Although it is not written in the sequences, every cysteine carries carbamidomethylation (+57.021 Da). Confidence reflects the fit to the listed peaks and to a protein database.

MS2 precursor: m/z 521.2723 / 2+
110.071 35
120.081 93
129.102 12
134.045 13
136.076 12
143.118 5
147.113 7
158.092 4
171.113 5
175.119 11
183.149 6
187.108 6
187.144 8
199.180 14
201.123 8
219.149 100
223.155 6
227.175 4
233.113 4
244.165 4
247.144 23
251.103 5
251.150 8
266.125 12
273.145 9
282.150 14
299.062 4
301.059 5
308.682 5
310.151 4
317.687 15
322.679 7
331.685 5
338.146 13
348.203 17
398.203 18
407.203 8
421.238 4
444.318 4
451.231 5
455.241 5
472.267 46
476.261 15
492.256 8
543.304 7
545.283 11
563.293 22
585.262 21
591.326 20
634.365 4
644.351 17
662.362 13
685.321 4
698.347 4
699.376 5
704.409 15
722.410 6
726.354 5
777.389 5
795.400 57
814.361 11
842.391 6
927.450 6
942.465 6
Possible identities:
1. VFPIHQSVD - very high, 99%
PTMs: none
Elemental formula: C48H72N12O14
Theoretical neutral mass: 1040.5291 Da
Bonds covered: 6 of 8
Protein match: Anti-sigma factor antagonist (rsbV, A0A2A2UE61)
Termini: one end was not made by the enzyme
Stretches of unproven order: H5-S7
Ion assignments:
immonium H: 110.07
immonium F: 120.08
y(1): 134.05
internal-SV: 187.11
a(2): 219.15
internal-IH-CO: 223.16
y(2): 233.11
b(2): 247.14
internal-IH: 251.15
internal-HQ: 266.13
internal-PIH: 348.20
y(7)^2: 398.20
internal-PIHQ: 476.26
internal-PIHQS: 563.29
y(5): 585.26
internal-PIHQSV: 662.36
y(6): 698.35
y(7)-H2O: 777.39
y(7): 795.40
y(8): 942.47

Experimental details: The proteins underwent trypsin digestion. Fragment spectra were generated by HCD and measured on Orbitrap Exploris 480.